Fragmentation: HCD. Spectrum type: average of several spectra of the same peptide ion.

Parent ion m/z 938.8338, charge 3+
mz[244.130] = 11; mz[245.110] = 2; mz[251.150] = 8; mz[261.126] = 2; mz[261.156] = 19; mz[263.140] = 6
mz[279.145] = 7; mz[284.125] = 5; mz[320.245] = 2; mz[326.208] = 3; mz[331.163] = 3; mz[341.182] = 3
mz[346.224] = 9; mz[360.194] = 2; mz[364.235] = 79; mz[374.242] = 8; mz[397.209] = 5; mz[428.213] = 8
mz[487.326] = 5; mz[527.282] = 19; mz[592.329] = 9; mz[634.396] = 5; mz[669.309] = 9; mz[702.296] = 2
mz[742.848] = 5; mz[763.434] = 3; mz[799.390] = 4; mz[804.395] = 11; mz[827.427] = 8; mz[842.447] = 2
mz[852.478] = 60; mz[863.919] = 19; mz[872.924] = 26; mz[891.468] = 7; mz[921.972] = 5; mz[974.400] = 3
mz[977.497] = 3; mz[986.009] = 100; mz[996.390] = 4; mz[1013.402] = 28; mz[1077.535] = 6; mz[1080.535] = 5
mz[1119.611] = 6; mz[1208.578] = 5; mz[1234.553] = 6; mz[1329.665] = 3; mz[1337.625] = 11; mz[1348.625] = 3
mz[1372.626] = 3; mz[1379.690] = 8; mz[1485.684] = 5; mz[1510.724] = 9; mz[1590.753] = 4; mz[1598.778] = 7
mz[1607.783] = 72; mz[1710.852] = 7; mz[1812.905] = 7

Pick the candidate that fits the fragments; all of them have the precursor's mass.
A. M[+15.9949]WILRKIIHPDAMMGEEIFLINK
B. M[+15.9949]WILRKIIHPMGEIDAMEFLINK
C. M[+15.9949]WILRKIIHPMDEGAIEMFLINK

Answer B: M[+15.9949]WILRKIIHPMGEIDAMEFLINK. Tally of matched b and y ions: 9 for A, 12 for B and 10 for C.

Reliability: 0.95
Matched peaks:
| m/z | ion |
|---|---|
| 244.130 | y2-17 |
| 251.150 | internal-IH |
| 261.156 | y2 |
| 364.235 | internal-IIH |
| 374.242 | y3 |
| 487.326 | y4 |
| 634.396 | y5 |
| 763.434 | y6 |
| 804.395 | y14^2 |
| 863.919 | y15-18^2 |
| 872.924 | y15^2 |
| 977.497 | y17-17^2 |
| 986.009 | y17^2 |
| 1080.535 | y9 |
| 1379.690 | y12 |
| 1510.724 | y13 |
| 1590.753 | y14-17 |
| 1607.783 | y14 |